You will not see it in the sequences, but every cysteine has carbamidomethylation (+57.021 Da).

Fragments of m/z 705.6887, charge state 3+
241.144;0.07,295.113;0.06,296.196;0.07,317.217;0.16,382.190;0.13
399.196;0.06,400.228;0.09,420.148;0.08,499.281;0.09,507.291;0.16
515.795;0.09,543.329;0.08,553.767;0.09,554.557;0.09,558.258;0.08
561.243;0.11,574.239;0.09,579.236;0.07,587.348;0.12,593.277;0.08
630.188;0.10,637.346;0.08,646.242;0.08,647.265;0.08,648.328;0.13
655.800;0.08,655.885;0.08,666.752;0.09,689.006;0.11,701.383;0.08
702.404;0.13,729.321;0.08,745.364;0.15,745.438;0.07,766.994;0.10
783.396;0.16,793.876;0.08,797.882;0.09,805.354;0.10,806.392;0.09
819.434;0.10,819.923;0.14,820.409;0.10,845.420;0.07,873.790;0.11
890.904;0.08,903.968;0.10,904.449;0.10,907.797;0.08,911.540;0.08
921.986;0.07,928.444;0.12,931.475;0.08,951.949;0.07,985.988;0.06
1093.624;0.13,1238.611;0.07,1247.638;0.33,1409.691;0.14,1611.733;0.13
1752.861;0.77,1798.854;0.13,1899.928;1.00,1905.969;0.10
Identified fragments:
mz,ion
317.217,y3 +GIK
745.438,y7
515.795,y9++ +RE
1247.638,y11 +GC
819.434,y14++ +NLY
1752.861,y15 +D
1899.928,y16 +F
729.321,b12++
1798.854,b15 +LID
928.444,b16++ +G
507.291,y9-NH3++
890.904,b15-H2O++
Best candidate: SKFDNLYGCRESLIDGIK (high)
Elemental formula: C92H147N25O30S
Calculated mass: 2114.0466 Da
Precursor error: -1.1 ppm
Share of listed intensity explained: 39%
Cleavages seen: 9 of 17
Residues whose order the peaks leave open: S1-K2, N5-Y7, G8-C9, R10-E11, L13-D15, I17-K18

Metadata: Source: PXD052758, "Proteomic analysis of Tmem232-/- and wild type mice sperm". The sample is from Mus musculus. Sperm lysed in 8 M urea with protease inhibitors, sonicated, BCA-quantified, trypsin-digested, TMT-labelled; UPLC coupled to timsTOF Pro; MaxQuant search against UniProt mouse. Sample details: material: sperm from caudal epididymis; time: 8 weeks old; multiplexed genotypes: Tmem232 knockout and wild type. Digestion protease: trypsin. Which instrument? timsTOF Pro. Fragment peaks have been charge-reduced to 1+ wherever their charge could be determined.